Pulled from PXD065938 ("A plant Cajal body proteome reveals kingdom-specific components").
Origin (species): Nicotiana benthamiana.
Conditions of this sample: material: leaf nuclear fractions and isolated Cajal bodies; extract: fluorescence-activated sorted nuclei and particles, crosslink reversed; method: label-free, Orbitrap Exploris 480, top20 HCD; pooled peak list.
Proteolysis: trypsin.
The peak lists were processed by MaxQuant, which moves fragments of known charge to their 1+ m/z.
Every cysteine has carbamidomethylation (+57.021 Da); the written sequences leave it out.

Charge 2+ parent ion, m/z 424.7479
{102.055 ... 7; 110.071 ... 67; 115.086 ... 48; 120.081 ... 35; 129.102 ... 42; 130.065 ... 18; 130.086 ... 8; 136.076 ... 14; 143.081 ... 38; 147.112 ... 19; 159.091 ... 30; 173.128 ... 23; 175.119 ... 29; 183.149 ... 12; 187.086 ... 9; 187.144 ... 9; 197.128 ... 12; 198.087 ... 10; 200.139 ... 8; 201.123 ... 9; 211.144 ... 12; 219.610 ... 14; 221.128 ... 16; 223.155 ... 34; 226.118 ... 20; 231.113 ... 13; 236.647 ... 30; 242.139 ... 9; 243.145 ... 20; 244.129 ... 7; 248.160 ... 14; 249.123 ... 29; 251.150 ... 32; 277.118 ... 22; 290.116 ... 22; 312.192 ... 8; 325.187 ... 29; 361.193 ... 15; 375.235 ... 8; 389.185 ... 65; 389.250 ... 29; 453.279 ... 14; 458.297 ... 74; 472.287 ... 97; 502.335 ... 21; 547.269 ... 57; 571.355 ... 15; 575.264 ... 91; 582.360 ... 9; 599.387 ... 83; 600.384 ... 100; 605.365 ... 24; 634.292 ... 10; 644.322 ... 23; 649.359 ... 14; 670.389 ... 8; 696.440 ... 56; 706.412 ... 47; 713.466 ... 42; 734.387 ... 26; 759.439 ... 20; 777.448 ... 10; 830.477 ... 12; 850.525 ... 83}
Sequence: AATFPLTK [confident, 99%]
Elemental formula: C40H65N9O11
Matched intensity: 22%
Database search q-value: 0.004
Neutral mass: 847.481 Da
Fragment annotation:
a2	115.086
imm F	120.081
y1-H2O	129.102
y1-NH3	130.086
b2	143.081
y1	147.112
b3-H2O	226.118
b3	244.129
y2	248.160
y4	458.297
y5	605.365
y6	706.412
y7-H2O	759.439
y7	777.448